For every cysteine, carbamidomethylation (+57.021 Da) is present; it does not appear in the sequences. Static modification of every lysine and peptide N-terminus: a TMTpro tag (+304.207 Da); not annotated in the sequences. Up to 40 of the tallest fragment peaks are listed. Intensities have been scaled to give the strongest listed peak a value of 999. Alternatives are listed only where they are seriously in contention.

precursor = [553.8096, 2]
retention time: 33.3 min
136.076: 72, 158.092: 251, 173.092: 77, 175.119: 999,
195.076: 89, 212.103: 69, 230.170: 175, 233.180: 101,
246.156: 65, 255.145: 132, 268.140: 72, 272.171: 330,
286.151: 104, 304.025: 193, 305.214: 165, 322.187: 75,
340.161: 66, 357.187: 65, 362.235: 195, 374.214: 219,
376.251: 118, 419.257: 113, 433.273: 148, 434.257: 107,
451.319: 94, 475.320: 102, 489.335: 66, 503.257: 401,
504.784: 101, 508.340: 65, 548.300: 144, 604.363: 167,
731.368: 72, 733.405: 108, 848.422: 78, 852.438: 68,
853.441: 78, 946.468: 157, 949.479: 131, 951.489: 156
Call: ALDEAQR - medium, 75%; or ADLEAQR - very low, 25%
Another sequence also explains some of the peaks.
Measured neutral mass: 1105.605 Da
Peaks accounted for, taking the likeliest candidate: y1 at 175.119 | y3 at 374.214 | y4 at 503.257 | y6 at 731.368 | b1 at 376.251 | b2 at 489.335 | b3 at 604.363 | b4 at 733.405 | y1-NH3 at 158.092 | y2-NH3 at 286.151 | y3-NH3 at 357.187 | tag ion at 305.214

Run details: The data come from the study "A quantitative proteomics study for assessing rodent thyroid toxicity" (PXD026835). The sample was sourced from Rattus norvegicus. Conditions of this sample: strain: Wistar (RjHan:WI), male; material: liver; fraction: 2. Enzymatic digestion was performed using trypsin. Acquired on Q Exactive HF with HCD.